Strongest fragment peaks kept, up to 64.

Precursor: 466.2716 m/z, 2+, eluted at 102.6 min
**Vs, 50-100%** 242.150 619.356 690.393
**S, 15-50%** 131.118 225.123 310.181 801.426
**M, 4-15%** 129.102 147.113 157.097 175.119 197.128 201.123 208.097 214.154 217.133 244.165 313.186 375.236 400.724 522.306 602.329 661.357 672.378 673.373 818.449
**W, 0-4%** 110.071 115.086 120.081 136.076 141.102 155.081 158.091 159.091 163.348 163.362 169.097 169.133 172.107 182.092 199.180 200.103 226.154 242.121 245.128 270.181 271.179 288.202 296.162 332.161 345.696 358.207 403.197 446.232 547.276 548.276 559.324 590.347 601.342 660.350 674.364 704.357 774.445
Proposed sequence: LQAPFSIR
Posterior probability: 75%
Close rivals: LQAPFSLR (confidence 20%)
Leucine and isoleucine cannot be told apart here.
Precursor neutral mass: 930.529 Da
Peak labels, assuming the first: 175.119 is y1, 288.202 is y2, 375.236 is y3, 522.306 is y4, 619.356 is y5, 310.181 is y5++, 690.393 is y6, 345.696 is y6++, 818.449 is y7, 242.150 is b2, 313.186 is b3, 158.091 is y1-NH3, 271.179 is y2-NH3, 358.207 is y3-NH3, 601.342 is y5-H2O, 602.329 is y5-NH3, 672.378 is y6-H2O, 673.373 is y6-NH3, 801.426 is y7-NH3, 400.724 is y7-H2O++, 225.123 is b2-NH3, 296.162 is b3-NH3, 214.154 is a2, 141.102 is internal-AP-CO, 169.097 is internal-AP, 172.107 is internal-QA-CO, 200.103 is internal-QA, 201.123 is internal-SI, 217.133 is internal-PF-CO, 245.128 is internal-PF, 332.161 is internal-PFS, 403.197 is internal-APFS, 120.081 is imm. F

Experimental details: Digest: trypsin. Instrument = Q Exactive.